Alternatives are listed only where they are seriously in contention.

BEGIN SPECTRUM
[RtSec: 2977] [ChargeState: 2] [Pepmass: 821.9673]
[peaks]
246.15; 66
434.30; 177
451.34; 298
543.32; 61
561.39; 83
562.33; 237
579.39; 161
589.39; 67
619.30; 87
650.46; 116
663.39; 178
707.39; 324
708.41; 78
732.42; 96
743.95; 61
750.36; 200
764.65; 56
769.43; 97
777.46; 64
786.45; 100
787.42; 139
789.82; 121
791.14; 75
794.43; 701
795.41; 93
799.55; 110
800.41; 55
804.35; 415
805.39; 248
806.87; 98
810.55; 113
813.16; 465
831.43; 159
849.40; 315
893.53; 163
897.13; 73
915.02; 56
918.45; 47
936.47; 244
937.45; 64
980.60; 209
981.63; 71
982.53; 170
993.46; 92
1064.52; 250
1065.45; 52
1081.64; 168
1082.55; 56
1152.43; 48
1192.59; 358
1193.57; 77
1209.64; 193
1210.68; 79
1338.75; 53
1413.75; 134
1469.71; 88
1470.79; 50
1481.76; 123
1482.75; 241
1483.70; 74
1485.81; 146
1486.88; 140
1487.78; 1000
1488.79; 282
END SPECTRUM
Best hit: [TMTpro]-EQTSVSGAQK[TMTpro]
Estimated probability: 0.99
Modified residues: a TMTpro tag on the N-terminus and a TMTpro tag on K10; Calculated monoisotopic mass: 1641.9183 Da; Error: +1.1 ppm; Matched intensity: 56%; Bond coverage: 9 of 9; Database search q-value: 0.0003; Protein match: Semenogelin-1 (SEMG1, P04279); Residues: 174-183; Organism: Homo sapiens; Stretches of unproven order: none
Peak annotations: y5 (794.43) | parent-H2O 2+ (813.16) | b9 (1192.59) | y4 (707.39) | b5 (849.40) | y1 (451.34) | b8 (1064.52) | b6 (936.47) | b2 (562.33) | y7 (980.60) | b4 (750.36) | y9 (1209.64) | b3 (663.39) | b1 or y1-NH3 (434.30) | y8 (1081.64) | y6 (893.53) | y2 (579.39) | b5-H2O (831.43) | y3 (650.46) | b4-H2O (732.42) | y5 iso1 (795.41) | b7 (993.46) | y2-H2O (561.39) | y9 iso1 (1210.68) | y4 iso1 (708.41) | b9 iso1 (1193.57) | y7 iso1 (981.63) | y5-NH3 (777.46) | b6 iso1 (937.45) | y8 iso1 (1082.55) | b8 iso1 (1065.45) | b6-H2O (918.45)

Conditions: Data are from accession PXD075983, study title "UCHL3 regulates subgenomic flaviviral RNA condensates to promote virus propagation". The sample is from Homo sapiens. The sample: strain: HEK293; material: streptavidin pulldown of cell lysate; extract: biotinylated proteins (BASU proximity labelling, streptavidin enrichment); mixed conditions: ZIKV sfRNA-BoxB or control RNA motif, Zika virus or mock infection. Proteolysis was carried out with trypsin. Precursors were fragmented using CID; instrument: Q Exactive HF. MS2 resolution: low (0.5 m/z tolerance).